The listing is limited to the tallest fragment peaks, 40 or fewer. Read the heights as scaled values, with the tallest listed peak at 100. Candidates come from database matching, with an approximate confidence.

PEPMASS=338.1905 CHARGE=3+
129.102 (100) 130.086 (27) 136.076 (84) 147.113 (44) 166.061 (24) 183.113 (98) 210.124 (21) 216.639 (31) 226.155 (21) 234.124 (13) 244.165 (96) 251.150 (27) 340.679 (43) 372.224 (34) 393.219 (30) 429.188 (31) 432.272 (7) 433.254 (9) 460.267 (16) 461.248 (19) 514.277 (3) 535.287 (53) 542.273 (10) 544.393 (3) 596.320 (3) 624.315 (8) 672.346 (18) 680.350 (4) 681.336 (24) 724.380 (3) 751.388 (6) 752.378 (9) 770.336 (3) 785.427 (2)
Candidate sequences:
  QVIHYGAPK (high)
Calculated monoisotopic mass: 1011.5502 Da
Cleavages seen: 6 of 8
Residues whose order the peaks leave open: Q1-V2, G6-A7
Labelled peaks:
| m/z | ion |
|---|---|
| 129.102 | y1-18 |
| 130.086 | y1-17 |
| 136.076 | immonium Y |
| 147.113 | y1 |
| 210.124 | b2-18 |
| 226.155 | y2-18 |
| 244.165 | y2 |
| 251.150 | int. IH |
| 340.679 | b6-18^2+ |
| 372.224 | y4 |
| 393.219 | y7^2+ |
| 429.188 | int. HYGA |
| 460.267 | b4-18 |
| 461.248 | b4-17 |
| 535.287 | y5 |
| 624.315 | b5-17 |
| 672.346 | y6 |
| 680.350 | b6-18 |
| 681.336 | b6-17 |
| 751.388 | b7-18 |
| 752.378 | b7-17 |
| 785.427 | y7 |

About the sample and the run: Material from Homo sapiens was analysed. The protease here was trypsin. Note that the data were acquired on Orbitrap Exploris 480 with HCD fragmentation.